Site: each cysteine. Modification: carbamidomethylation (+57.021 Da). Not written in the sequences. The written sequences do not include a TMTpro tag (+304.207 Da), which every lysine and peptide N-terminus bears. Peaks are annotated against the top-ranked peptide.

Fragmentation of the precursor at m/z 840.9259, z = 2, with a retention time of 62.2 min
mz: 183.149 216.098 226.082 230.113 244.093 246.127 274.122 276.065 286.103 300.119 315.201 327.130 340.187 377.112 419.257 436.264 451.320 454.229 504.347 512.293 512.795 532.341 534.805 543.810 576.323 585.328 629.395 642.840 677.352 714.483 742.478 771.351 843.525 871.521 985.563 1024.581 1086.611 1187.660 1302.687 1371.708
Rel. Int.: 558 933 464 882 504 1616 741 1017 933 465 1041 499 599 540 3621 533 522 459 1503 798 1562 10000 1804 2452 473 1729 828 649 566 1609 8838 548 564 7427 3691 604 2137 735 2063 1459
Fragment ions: b1 (419.26) | b2 (532.34) | b3 (629.40) | b4 (742.48) | b5 (871.52) | b6 (985.56) | b7 (1086.61) | b8 (1187.66) | b9 (1302.69) | a2 (504.35) | a4 (714.48) | a5 (843.53) | internal NT (216.10) | internal EN-H2O (226.08) | internal EN (244.09) | internal CL-CO (246.13) | internal CL (274.12) | internal DC (276.07) | internal PIE (340.19) | internal TDC (377.11) | internal PIEN (454.23)
Matches: {"NLPIENTTDCLS": "99%"}
Mods: only the fixed ones; Molecular formula: C64[13C]7H118N16[15N]2O26S; Calculated monoisotopic mass: 1679.8361 Da; Precursor error: +0.7 ppm; Cleavages seen: 9 of 11; Protein: CYFIP-related Rac1 interactor B (Cyrib, Q921M7); Position in protein: 214-225; Protein's organism: Mus musculus; Observed mass: 1679.837 Da; Order taken from the database: C10-S12

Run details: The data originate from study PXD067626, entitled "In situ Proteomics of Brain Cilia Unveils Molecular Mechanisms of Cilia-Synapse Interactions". Species of origin: Mus musculus. The sample: extract: streptavidin-enriched biotinylated proteins; fraction: fraction 3. The sample was digested using trypsin. Peptides were fragmented with HCD.